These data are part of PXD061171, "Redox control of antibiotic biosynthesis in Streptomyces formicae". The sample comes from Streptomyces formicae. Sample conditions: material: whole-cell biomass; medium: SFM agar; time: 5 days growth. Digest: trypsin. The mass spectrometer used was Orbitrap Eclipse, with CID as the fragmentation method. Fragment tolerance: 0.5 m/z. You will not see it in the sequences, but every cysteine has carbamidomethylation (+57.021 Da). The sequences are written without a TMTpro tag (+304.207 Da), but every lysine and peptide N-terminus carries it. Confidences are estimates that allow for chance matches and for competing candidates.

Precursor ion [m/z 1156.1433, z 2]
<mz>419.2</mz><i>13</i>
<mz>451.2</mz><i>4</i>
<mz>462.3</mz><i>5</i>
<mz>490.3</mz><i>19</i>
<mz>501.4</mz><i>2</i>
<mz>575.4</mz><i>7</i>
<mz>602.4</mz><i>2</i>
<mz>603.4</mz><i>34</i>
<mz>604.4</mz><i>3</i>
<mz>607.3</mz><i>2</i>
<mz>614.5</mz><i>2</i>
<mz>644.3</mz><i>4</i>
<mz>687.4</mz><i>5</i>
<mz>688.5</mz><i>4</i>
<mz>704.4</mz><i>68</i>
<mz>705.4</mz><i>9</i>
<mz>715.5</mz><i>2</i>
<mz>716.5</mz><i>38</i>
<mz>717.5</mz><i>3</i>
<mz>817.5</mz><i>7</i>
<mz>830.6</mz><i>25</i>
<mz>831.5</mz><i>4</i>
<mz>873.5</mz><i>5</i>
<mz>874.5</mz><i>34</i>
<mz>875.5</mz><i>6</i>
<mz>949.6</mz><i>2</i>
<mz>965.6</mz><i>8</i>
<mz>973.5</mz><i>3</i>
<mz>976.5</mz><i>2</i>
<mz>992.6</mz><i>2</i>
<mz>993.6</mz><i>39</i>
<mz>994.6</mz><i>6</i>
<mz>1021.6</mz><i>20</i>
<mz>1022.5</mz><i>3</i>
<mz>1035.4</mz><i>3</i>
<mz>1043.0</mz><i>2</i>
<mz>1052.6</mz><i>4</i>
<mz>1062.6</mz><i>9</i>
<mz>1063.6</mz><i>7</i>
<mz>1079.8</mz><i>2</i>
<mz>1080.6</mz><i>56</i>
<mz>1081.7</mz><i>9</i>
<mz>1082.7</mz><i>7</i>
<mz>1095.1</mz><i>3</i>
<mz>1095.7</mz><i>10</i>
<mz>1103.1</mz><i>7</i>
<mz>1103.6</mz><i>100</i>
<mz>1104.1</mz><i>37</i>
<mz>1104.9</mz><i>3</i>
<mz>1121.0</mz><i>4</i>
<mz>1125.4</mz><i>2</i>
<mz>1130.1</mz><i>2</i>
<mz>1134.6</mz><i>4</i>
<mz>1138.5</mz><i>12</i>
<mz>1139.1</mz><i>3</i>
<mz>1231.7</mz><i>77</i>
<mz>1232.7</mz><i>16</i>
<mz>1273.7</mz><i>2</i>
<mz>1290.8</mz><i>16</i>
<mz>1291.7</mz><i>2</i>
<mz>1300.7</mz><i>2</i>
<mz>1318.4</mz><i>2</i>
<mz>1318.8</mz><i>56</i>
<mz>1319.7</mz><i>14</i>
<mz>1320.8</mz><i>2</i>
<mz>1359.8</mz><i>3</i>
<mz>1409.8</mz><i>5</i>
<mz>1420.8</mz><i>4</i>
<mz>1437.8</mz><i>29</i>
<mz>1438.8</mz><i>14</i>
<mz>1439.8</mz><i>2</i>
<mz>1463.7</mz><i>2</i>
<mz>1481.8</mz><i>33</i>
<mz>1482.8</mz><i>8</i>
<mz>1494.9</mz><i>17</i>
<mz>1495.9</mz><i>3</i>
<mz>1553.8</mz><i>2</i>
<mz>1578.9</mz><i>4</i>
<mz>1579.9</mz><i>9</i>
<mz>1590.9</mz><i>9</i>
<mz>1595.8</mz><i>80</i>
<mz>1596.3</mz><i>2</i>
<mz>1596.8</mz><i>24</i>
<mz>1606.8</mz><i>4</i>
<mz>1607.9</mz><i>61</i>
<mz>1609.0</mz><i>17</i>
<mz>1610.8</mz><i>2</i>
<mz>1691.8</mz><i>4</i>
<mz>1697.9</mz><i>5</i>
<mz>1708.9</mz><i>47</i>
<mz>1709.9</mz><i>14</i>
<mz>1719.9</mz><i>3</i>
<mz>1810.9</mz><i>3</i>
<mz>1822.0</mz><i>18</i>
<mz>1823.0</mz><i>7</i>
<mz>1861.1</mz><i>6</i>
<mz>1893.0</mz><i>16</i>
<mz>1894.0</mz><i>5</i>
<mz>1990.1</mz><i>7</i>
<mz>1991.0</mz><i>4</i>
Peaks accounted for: [(451.2, "y3"), (607.3, "y5"), (704.4, "y6"), (817.5, "y7"), (874.5, "y8"), (1021.6, "y9"), (1134.6, "y10"), (1231.7, "y11"), (1318.8, "y12"), (1481.8, "y13"), (1595.8, "y14"), (1708.9, "y15"), (1822.0, "y16"), (1893.0, "y17"), (419.2, "b1"), (490.3, "b2"), (603.4, "b3"), (716.5, "b4"), (830.6, "b5"), (993.6, "b6"), (1080.6, "b7"), (1290.8, "b9"), (1437.8, "b10"), (1494.9, "b11"), (1607.9, "b12"), (1861.1, "b15"), (1990.1, "b16"), (687.4, "y6-NH3"), (1300.7, "y12-H2O"), (1463.7, "y13-H2O"), (1578.9, "y14-NH3"), (1691.8, "y15-NH3"), (976.5, "b6-NH3"), (1062.6, "b7-H2O"), (1273.7, "b9-NH3"), (1420.8, "b10-NH3"), (1590.9, "b12-NH3"), (462.3, "a2"), (575.4, "a3"), (965.6, "a6"), (1052.6, "a7"), (1579.9, "a12"), (604.4, "b3 M+1"), (705.4, "y6 M+1"), (717.5, "b4 M+1"), (831.5, "b5 M+1"), (875.5, "y8 M+1"), (994.6, "b6 M+1"), (1022.5, "y9 M+1"), (1081.7, "b7 M+1"), (1232.7, "y11 M+1"), (1291.7, "b9 M+1"), (1319.7, "y12 M+1"), (1438.8, "b10 M+1"), (1482.8, "y13 M+1"), (1495.9, "b11 M+1"), (1609.0, "b12 M+1"), (1709.9, "y15 M+1"), (1823.0, "y16 M+1"), (1894.0, "y17 M+1"), (1991.0, "b16 M+1")]
Candidates, best first:
1) NALINYSPLFGLPGVEFR, high, 99%
Bonds covered: 15 of 17
Protein match: HTH cro/C1-type domain-containing protein (KY5_2560c, A0A291Q7Q7)
Order not fixed by the main ion series: G14-V15, F17-R18